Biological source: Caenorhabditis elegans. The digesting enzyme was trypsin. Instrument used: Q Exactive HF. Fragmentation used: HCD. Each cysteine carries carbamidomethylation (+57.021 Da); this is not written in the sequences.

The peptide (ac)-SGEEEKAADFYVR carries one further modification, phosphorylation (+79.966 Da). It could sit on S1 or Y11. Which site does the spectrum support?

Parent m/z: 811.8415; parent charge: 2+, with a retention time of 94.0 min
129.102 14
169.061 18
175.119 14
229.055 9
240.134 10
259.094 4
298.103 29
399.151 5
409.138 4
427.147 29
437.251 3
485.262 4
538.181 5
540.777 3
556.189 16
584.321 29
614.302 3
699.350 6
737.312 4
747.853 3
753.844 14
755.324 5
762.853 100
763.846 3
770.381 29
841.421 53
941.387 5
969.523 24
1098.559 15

A modification at S1 accounts for y(4) at 584.321, y(6) at 770.381 and y(7) at 841.421, whereas one at Y11 does not. So it is S1: (ac)-S(ph)GEEEKAADFYVR.

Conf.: confident, 99%
Peaks accounted for:
y(1): 175.119
y(3): 437.251
y(4): 584.321
y(5): 699.350
y(6): 770.381
y(7): 841.421
y(8): 969.523
y(8)++: 485.262
y(9): 1098.559
y(10)++: 614.302
b(7)++: 427.147
y(9)-H2O++: 540.777
b(2)-H3PO4: 169.061
b(3)-H3PO4: 298.103
b(5)-H3PO4: 556.189
b(7)-H3PO4: 755.324
b(9)-H3PO4: 941.387
p-H3PO4++: 762.853
internal EE: 259.094